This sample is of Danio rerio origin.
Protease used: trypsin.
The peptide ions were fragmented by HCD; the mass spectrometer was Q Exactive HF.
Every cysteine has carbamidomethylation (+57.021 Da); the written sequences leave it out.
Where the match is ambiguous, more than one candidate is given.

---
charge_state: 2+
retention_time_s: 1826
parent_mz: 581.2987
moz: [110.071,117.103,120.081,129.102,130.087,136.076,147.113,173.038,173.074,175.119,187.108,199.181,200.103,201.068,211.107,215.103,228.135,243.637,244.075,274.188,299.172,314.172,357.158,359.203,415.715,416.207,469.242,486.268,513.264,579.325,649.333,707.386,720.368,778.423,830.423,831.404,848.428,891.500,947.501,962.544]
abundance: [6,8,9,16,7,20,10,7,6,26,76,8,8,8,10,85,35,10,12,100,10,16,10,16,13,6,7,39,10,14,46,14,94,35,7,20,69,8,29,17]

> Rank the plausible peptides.
DVVQAYPDVR [0.99]

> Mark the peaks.
y2 (274.188), y6 (720.368), b2 (215.103), a2 (187.108), y7 (848.428), y5 (649.333), y4 (486.268), internal-VQ (228.135), y8 (947.501), y1 (175.119), Y immonium (136.076), y7-NH3 (831.404), b3 (314.172), y7-H2O 2+ (415.715), internal-VQA (299.172), b5 (513.264), internal-QA (200.103), y7-H2O (830.423), y4-NH3 (469.242), y7-NH3 2+ (416.207)

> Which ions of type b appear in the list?
b2, b3 and b5.